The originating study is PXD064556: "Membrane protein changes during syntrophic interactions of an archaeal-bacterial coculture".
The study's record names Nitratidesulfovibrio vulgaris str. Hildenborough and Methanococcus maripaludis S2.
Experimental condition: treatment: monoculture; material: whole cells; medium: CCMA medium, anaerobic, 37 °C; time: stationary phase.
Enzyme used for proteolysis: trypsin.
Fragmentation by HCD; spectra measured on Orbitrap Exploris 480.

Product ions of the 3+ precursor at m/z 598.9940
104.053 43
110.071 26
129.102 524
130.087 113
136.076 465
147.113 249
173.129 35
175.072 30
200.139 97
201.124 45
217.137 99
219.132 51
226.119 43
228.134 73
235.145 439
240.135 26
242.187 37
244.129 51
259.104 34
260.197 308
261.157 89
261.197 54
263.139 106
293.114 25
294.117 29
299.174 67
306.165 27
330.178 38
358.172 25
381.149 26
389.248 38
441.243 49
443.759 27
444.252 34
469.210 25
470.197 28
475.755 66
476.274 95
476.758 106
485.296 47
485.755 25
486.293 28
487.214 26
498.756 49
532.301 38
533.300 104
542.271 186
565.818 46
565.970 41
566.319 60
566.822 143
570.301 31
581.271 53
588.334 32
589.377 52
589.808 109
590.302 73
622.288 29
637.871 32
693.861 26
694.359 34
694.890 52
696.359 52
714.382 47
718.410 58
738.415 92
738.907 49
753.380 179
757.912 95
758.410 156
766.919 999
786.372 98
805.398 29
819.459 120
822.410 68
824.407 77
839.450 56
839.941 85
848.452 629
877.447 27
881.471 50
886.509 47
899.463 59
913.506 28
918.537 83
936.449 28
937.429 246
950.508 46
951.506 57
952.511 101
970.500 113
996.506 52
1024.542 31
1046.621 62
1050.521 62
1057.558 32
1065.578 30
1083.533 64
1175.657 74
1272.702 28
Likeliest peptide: VYGSNVEKVTELSKNK (prob. 0.99)
Mods: none | Chemical formula: C78H131N21O27 | Mass error: +4.4 ppm | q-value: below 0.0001 | Source protein: Replication protein A (rpa, Q6LYF9) | Protein positions: 575-590 | Organism: Methanococcus maripaludis | Precursor neutral mass: 1793.960 Da | Order not fixed by the main ion series: none
Matched peaks: 147.113: y1 +K, 261.157: y2 +N, 389.248: y3 +K, 476.274: y4 +S, 589.377: y5 +L, 718.410: y6 +E, 819.459: y7 +T, 918.537: y8 +V, 1046.621: y9 +K, 1175.657: y10 +E, 588.334: y10++, 637.871: y11++ +V, 694.890: y12++ +N, 738.415: y13++ +S, 766.919: y14++ +G, 848.452: y15++ +Y, 565.970: y15+++, 263.139: b2 +VY, 877.447: b8, 129.102: y1-H2O, 130.087: y1-NH3, 244.129: y2-NH3, 757.912: y14-H2O++, 758.410: y14-NH3++, 839.450: y15-H2O++, 839.941: y15-NH3++, 235.145: a2, 173.129: int VT-CO, 201.124: int VT, 259.104: int GSN, 330.178: int SKN, 358.172: int GSNV, 136.076: imm Y